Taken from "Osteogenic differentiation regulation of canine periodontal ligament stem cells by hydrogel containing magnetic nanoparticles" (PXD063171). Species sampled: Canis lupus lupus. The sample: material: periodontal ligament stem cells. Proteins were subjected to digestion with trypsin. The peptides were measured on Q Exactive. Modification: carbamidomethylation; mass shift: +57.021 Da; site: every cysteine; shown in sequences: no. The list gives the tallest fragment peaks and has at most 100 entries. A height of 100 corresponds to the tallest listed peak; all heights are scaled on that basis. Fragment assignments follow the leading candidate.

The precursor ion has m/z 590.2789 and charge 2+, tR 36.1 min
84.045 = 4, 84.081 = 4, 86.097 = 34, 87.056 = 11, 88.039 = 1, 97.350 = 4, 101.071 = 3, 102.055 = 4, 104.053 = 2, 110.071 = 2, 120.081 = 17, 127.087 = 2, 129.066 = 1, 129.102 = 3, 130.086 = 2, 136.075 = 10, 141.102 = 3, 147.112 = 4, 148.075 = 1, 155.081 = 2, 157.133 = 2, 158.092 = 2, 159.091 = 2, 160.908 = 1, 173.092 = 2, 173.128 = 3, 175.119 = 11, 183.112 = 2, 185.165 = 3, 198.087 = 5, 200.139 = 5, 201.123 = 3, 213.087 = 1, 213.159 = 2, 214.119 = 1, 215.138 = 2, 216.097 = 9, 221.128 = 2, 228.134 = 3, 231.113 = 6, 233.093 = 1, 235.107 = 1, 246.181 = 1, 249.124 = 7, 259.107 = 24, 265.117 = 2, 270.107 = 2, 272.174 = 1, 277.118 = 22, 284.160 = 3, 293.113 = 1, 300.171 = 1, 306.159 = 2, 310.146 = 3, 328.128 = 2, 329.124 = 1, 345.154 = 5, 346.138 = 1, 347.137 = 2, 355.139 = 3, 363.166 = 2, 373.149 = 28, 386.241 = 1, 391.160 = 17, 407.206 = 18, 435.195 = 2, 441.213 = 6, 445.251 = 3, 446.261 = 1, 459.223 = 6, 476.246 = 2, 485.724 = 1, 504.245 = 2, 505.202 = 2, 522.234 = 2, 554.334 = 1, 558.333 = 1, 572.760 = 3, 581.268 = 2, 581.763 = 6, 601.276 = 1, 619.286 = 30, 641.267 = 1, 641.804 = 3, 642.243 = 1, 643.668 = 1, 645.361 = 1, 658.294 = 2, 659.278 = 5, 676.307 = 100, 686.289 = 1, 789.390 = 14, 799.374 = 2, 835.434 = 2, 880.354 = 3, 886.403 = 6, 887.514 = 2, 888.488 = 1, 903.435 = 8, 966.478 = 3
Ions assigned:
676.31,y6
86.10,L/I immonium
619.29,y5
373.15,b3-18
259.11,b2-18
277.12,b2
407.21,y3
391.16,b3
120.08,F immonium
789.39,y7
175.12,y1
87.06,N immonium
216.10,internal TN
903.44,y8
249.12,a2
886.40,y8-17
581.76,p-17(2+)
198.09,internal TN-18
659.28,y6-17
200.14,internal NI-28
228.13,internal NI
310.15,y5(2+)
581.27,p-18(2+)
504.25,b4
363.17,a3
658.29,y6-18
306.16,y2
522.23,y4
104.05,M immonium
155.08,internal GP
127.09,internal GP-28
158.09,y1-17
476.25,a4
270.11,internal GPD
505.20,y4-17
233.09,internal TM
148.08,a1
88.04,D immonium
601.28,y5-18
213.09,internal PD
Possible identities:
1) (+27.99)-FTNIGPDTMR 85%
Theoretical neutral mass: 1178.5390 Da
Error: +3.6 ppm
Explained intensity: 74%
Bonds covered: 8 of 9
Order not shown by the fragments: F1-T2